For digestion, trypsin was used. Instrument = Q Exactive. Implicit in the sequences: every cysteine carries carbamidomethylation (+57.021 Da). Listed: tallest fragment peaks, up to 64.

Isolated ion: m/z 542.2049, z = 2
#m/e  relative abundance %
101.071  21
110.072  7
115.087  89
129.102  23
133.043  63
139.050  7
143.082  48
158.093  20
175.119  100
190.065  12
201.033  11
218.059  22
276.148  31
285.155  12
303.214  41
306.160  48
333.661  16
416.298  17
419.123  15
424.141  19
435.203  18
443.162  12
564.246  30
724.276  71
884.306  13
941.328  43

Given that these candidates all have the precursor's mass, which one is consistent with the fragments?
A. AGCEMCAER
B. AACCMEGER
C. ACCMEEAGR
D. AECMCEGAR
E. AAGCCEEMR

Result: E, AAGCCEEMR. Matched b and y ions: 1 for A, 3 for B, 1 for C, 1 for D and 8 for E.

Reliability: 99%
Assigned peaks: 175.119 y1 | 306.160 y2 | 435.203 y3 | 564.246 y4 | 724.276 y5 | 884.306 y6 | 941.328 y7 | 143.082 b2 | 158.093 y1-NH3 | 115.087 a2 | 190.065 int(GC-CO) | 218.059 int(GC) | 419.123 int(CEE) | 133.043 imm. C(cam)